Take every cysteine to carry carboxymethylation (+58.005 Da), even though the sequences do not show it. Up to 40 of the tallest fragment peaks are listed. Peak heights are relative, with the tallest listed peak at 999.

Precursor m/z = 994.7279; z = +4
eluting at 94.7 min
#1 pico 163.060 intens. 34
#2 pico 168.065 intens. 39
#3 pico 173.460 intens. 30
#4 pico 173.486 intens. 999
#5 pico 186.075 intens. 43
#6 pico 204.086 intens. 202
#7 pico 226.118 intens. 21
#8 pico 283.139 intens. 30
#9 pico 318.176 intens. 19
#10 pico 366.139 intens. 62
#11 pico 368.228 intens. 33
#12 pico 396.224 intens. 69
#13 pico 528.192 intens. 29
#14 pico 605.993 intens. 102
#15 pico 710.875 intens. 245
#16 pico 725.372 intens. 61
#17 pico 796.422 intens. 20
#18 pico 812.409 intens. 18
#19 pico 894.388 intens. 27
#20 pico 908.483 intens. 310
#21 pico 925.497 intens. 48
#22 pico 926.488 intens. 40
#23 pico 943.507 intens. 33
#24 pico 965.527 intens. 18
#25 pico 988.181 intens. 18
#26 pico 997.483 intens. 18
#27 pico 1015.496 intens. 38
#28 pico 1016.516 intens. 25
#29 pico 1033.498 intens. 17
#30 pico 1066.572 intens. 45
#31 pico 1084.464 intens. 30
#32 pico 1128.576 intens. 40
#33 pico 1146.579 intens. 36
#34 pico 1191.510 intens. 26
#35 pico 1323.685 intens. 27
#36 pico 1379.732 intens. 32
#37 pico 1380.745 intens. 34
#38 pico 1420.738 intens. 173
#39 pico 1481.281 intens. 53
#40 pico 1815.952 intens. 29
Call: IADTN(+1216.42)ITTIPQGLPPSLTELHLDGNK selected as M+1 (90%)
Mods: an N-glycan of composition HexNAc2Hex5 on N5; Bonds covered: 5 of 25; Stretches of unproven order: I1-I9, P10-L13, P15-E19, L20-D23, G24-K26
Interpreted peaks: ox HexNAc-2H2O 168.065, ox HexNAc-H2O 186.075, ox HexNAc 204.086, int. PQ 226.118, int. PQG 283.139, y3 318.176, ox HexHexNAc 366.139, int. IPQG 396.224, ox Hex2HexNAc 528.192, y17^3+ 605.993, y13^2+ 710.875, y7 796.422, b8-H2O 812.409, y17^2+ 908.483, b9-H2O 925.497, b9-NH3 926.488, b9 943.507, y12 1323.685, Y0^2+ 1379.732, y13 1420.738, Y1^2+ 1481.281, y17 1815.952

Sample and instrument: This one is from Sus scrofa. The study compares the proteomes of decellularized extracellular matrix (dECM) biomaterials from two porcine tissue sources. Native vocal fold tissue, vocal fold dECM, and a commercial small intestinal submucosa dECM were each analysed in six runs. Experimental condition: material: vocal fold; treatment: native (not decellularized). The digest was prepared with trypsin. MS/MS acquired on Orbitrap Fusion.